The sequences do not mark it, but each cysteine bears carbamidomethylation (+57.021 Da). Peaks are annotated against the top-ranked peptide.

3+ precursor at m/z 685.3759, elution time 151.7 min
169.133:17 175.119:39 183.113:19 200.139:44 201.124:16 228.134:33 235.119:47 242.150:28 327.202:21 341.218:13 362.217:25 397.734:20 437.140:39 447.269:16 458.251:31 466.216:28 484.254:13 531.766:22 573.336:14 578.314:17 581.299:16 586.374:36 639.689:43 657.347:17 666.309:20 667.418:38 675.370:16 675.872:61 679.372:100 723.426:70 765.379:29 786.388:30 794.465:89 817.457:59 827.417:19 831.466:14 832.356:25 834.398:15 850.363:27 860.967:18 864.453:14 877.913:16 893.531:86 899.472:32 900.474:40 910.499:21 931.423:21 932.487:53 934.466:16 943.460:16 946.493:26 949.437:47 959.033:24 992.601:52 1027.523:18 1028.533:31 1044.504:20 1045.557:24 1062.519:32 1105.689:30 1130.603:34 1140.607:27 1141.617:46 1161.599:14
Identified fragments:
y(1)+ +R: 175.12
y(5)+: 586.37
y(6)+ +H: 723.43
y(6)++: 362.22
y(7)+ +A: 794.47
y(7)++: 397.73
y(8)+ +V: 893.53
y(8)++: 447.27
y(9)+ +V: 992.60
y(10)+ +L: 1105.69
y(16)++: 860.97
y(17)++ +V: 910.50
y(18)++ +P: 959.03
y(18)+++: 639.69
b(2)+ +HP: 235.12
b(8)+: 850.36
b(9)+ +V: 949.44
b(10)+ +L: 1062.52
b(10)++: 531.77
b(11)+ +V: 1161.60
b(11)++: 581.30
b(16)++: 827.42
b(8)-H2O+: 832.36
b(9)-H2O+: 931.42
b(9)-H2O++: 466.22
b(10)-H2O+: 1044.50
b(13)-H2O++: 657.35
parent-H2O+++: 679.37
internal TV-H2O: 183.11
internal TV: 201.12
Peptide call: HPVDQDGTVLVVAHNAILR (0.99)
Calculated mass: 2053.1069 Da; Precursor error: -0.5 ppm; Bond coverage: 12 of 18; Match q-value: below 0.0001

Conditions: The sample: organism: Synechococcus; treatment: uninfected. Digestion of the proteins employed trypsin. Fragmentation by HCD; spectra measured on Q Exactive.